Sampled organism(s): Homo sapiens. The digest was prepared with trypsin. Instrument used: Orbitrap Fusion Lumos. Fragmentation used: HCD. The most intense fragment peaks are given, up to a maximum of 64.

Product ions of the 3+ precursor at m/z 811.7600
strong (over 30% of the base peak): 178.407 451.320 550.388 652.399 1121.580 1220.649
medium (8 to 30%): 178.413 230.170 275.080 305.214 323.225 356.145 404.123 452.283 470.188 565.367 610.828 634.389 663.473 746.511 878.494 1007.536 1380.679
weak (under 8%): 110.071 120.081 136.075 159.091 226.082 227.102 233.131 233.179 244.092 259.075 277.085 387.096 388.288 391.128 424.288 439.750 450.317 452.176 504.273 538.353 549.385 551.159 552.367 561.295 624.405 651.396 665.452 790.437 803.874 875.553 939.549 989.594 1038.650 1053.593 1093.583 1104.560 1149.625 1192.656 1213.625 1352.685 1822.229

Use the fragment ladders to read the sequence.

In neutral form, the 3+ precursor at m/z 811.7600 has a mass of 2432.258 Da.

y series (read from the C-terminus; start 19.018, water plus a proton):
y1 451.320: +432.302 = K(+304.21)
y2 550.388: +99.068 = V
y3 663.473: +113.085 = L/I
y5 939.549: +276.076 = tentatively E + M(+15.99), order unknown
y6 1053.593: +114.044 = N
y7 1213.625: +160.032 = C(+57.02)
Remaining mass between the last y ion and MH+: 1219.64 = a gap, left open

b ladder from the N-terminus, baseline proton = 1.007:
b1 452.283: +451.276 = F with the terminal +304.21
b2 565.367: +113.084 = L/I
b3 652.399: +87.032 = S
b5 878.494: +226.095 = tentatively E + P, order unknown
b6 1007.536: +129.042 = E
b7 1121.580: +114.044 = N
b8 1220.649: +99.069 = V
b9 1380.679: +160.030 = C(+57.02)

Combined: [+304.2071]-FLS<gap 226.095>ENVC[+57.0215]N<gap 276.076>LVK[+304.2071]. These steps give only the mass of each gap. Each L may be isoleucine.

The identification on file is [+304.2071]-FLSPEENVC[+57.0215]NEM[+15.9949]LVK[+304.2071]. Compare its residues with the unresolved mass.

Gap 226.095 -> PE (226.095)
Gap 276.076 -> EM[+15.9949] (276.078)
Total: 2432.258 Da calculated, 2432.258 Da from the precursor.

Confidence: 0.99
What each peak is:
- immonium F, 120.08
- internal-EN-H2O, 226.08
- internal-PE, 227.10
- internal-EN, 244.09
- internal-EM[+15.9949]-H2O, 259.08
- internal-C[+57.0215]N, 275.08
- internal-EM[+15.9949], 277.09
- whole tag, 305.21
- internal-PEE, 356.15
- internal-NEM[+15.9949], 391.13
- internal-C[+57.0215]NE, 404.12
- a1, 424.29
- y1, 451.32
- b1, 452.28
- internal-PEEN, 470.19
- y2, 550.39
- internal-C[+57.0215]NEM[+15.9949], 551.16
- b2, 565.37
- a3, 624.41
- b3-H2O, 634.39
- b3, 652.40
- y3, 663.47
- y4-CH4SO, 746.51
- y5-CH4SO, 875.55
- b5, 878.49
- y5, 939.55
- y6-CH4SO, 989.59
- b6, 1007.54
- y6, 1053.59
- a7, 1093.58
- b7-NH3, 1104.56
- b7, 1121.58
- y7-CH4SO, 1149.63
- a8, 1192.66
- y7, 1213.63
- b8, 1220.65
- a9, 1352.69
- b9, 1380.68